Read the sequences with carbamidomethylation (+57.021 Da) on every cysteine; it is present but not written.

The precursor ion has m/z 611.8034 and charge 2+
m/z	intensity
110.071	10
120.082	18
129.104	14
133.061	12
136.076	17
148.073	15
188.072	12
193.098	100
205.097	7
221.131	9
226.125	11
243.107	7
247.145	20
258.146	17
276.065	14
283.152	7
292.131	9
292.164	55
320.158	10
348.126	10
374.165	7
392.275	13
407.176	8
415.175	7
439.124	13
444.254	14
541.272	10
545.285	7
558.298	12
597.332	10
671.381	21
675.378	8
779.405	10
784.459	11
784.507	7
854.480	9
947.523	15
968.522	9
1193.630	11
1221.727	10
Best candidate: DCYLLNPATR (firm)
PTMs: only the fixed ones
Formula: C52H83N15O17S
Calculated mass: 1221.5812 Da
Precursor error: +9.0 ppm
Intensity explained: 23%
Cleavages seen: 5 of 9
Precursor neutral mass: 1221.592 Da
Stretches of unproven order: D1-C2, P7-R10
Marked peaks:
110.071	10	unknown
120.082	18	unknown
129.104	14	unknown
133.061	12	unknown
136.076	17	Y immonium
148.073	15	unknown
188.072	12	unknown
193.098	100	unknown
205.097	7	unknown
221.131	9	unknown
226.125	11	unknown
243.107	7	unknown
247.145	20	unknown
258.146	17	unknown
276.065	14	b2+
283.152	7	unknown
292.131	9	unknown
292.164	55	unknown
320.158	10	unknown
348.126	10	unknown
374.165	7	unknown
392.275	13	unknown
407.176	8	unknown
415.175	7	unknown
439.124	13	b3+
444.254	14	y4+
541.272	10	y5-NH3+
545.285	7	y9-H2O++
558.298	12	y5+
597.332	10	unknown
671.381	21	y6+
675.378	8	unknown
779.405	10	unknown
784.459	11	y7+
784.507	7	unknown
854.480	9	unknown
947.523	15	y8+
968.522	9	unknown
1193.630	11	unknown
1221.727	10	unknown

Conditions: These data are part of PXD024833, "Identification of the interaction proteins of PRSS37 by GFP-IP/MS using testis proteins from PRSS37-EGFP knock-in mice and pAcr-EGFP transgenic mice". The sample comes from Mus musculus. Recorded for this sample: material: testis; genotype: PRSS37-EGFP knock-in heterozygous; extract: anti-GFP immunoprecipitation. Protease: trypsin. Instrument for these spectra: TripleTOF 5600.